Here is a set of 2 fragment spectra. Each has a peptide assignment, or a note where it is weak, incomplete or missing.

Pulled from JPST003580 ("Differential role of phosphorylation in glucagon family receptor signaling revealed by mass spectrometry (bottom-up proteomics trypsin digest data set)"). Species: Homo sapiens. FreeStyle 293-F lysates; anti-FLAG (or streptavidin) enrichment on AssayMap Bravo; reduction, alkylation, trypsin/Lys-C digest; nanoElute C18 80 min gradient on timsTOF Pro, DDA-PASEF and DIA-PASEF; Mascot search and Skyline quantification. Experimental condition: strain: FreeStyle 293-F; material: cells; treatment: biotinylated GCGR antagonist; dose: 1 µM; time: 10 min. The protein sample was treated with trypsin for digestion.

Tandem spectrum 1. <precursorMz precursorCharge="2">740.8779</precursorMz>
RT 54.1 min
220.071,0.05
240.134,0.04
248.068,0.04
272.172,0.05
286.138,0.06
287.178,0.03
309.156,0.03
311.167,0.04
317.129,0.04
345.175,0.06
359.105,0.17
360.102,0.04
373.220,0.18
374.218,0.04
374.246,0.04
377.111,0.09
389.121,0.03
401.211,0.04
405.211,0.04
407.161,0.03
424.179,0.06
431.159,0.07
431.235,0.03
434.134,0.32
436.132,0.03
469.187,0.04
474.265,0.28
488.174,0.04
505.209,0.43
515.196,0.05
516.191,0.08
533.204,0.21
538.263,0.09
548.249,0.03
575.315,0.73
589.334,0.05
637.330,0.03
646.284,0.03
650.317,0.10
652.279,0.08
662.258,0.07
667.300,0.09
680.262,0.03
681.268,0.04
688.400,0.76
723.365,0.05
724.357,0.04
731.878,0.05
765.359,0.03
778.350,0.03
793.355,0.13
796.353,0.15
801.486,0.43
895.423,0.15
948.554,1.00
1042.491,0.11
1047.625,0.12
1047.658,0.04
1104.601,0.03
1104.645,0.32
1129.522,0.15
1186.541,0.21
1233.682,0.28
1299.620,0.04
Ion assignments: y2 272.17 | y3 373.22 | y4 474.27 | y5 575.32 | y6 688.40 | y7 801.49 | y8 948.55 | y9 1047.63 | y10 1104.65 | y11 1233.68 | b2 248.07 | b3 377.11 | b4 434.13 | b5 533.20 | b6 680.26 | b7 793.36 | b3-H2O 359.11 | b5-H2O 515.20 | b6-H2O 662.26 | a2 220.07 | a5 505.21 | a6 652.28 | a7 765.36 | parent-H2O++ 731.88 | EGV internal 286.14 | FLL internal 374.25
Proposed peptide: C(+57.02)SEGVFLLTTTPR - very high, 99%
Chemical formula: C64H105N17O21S
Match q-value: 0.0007

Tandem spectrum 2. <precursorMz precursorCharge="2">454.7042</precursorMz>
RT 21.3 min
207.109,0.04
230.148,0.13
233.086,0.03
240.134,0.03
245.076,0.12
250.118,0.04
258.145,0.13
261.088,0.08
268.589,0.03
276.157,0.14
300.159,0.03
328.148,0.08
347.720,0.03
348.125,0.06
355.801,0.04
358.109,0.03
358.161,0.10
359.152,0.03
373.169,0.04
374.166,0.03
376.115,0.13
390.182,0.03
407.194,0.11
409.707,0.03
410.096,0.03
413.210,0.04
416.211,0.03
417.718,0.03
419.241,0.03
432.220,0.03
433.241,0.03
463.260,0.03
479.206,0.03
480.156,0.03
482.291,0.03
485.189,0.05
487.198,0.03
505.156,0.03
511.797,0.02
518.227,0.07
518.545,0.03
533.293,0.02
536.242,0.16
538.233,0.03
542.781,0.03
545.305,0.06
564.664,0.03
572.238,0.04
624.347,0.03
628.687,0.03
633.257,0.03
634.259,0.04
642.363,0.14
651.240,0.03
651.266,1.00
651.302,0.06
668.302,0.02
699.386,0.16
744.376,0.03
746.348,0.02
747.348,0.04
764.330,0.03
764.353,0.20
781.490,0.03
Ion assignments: y2 276.16 | y3 407.19 | y4 536.24 | y5 651.27 | y6 764.35 | b2 258.15 | b3 373.17 | b5 633.26 | y4-H2O 518.23 | y6-H2O 746.35 | y6-NH3++ 374.17 | b2-H2O 240.13 | a2 230.15 | DE internal 245.08 | DEM-H2O internal 358.11 | LDE internal 358.16 | DEM internal 376.12
Proposed peptide: (+57.02)-SLDEMEK - moderate, 80%